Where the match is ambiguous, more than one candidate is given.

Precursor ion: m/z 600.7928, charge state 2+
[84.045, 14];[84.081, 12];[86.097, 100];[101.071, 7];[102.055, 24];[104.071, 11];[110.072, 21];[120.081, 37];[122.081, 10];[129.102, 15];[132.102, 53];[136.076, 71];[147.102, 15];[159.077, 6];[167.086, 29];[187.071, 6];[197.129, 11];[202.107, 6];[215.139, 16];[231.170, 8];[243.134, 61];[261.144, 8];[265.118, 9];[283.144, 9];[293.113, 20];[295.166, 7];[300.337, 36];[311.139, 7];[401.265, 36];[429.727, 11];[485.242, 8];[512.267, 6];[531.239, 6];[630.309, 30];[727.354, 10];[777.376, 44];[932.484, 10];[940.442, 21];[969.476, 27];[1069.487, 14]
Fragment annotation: 84.045 Imm-E-H2O; 84.081 Imm-K-NH3; 86.097 Imm-L/I; 102.055 Imm-E; 120.081 Imm-F; 132.102 y(1); 136.076 Imm-Y; 159.077 SA internal; 243.134 y(2)-H2O; 261.144 y(2); 265.118 YE-CO internal; 283.144 FY-CO internal; 293.113 YE internal; 311.139 FY internal; 531.239 b(5); 630.309 b(6); 777.376 b(7); 940.442 b(8); 1069.487 b(9)
Top hit: KEDSAVFYEL 99%
Chemical formula: C55H81N11O19
Calculated mass: 1199.5710 Da
Intensity explained: 64%
Cleavages seen: 5 of 9
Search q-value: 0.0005
From protein: Probable ATP-dependent RNA helicase DDX23 (DDX23, Q9BUQ8)
Species: Homo sapiens
Precursor neutral mass: 1199.571 Da

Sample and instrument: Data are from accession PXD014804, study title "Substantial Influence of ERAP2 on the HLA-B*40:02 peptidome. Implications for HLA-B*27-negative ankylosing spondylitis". The material is from Homo sapiens. Recorded for this sample: strain: HMy2.C1R transfected with HLA-B*40:02; material: B lymphoblastoid cells; extract: HLA class I-bound peptides (W6/32 immunoaffinity, acid elution). The spectra come from peptides that were not subjected to protease digestion. Spectra from Q Exactive, fragmentation method HCD.